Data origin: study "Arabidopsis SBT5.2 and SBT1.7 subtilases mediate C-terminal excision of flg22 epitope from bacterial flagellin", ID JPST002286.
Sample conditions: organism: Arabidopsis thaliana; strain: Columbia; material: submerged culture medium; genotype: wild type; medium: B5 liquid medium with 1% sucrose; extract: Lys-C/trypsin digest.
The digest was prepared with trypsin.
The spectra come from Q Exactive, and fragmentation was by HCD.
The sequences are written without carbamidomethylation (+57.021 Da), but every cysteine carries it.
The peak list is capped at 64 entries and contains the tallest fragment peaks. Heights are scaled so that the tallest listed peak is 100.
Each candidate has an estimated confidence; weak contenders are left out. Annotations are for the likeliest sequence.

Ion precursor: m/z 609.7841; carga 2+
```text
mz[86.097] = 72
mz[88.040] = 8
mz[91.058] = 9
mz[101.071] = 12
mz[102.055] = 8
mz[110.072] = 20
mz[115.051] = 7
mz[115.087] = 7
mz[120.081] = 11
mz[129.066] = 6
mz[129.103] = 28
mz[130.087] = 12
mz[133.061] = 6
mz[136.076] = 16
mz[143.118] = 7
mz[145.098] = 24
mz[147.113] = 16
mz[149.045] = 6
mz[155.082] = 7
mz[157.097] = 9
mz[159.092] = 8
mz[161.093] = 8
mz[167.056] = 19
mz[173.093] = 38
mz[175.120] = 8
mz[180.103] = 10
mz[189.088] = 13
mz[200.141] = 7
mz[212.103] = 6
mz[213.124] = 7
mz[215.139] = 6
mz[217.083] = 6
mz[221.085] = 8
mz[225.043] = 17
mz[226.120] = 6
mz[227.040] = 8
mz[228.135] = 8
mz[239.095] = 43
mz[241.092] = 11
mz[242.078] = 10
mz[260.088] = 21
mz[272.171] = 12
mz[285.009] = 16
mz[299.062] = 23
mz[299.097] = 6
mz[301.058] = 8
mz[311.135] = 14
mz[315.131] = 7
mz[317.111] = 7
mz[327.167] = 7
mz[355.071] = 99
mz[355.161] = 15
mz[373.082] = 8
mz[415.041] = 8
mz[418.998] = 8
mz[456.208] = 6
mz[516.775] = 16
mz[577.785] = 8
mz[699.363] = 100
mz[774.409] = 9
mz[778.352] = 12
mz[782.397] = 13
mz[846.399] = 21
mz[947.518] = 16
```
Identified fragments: y_1 +R at 175.120, y_2 +P at 272.171, y_6 at 699.363, y_7 +M[Oxidation] at 846.399, b_3 +DGS at 260.088, y_7-CH4SO at 782.397, b_3-H2O at 242.078, b_4-H2O at 355.161, b_5-CH4SO at 456.208, a_1 at 88.040, prec-CH4SO++ at 577.785, imm L/I at 86.097
Proposed sequence: DGSIM[Oxidation]PACVPR
How sure: 99%
Modified residues: oxidation on M5
Molecular formula: C49H83N15O17S2
Share of listed intensity explained: 29%
Observed mass: 1217.554 Da
Order taken from the database: D1-S3, P6-V9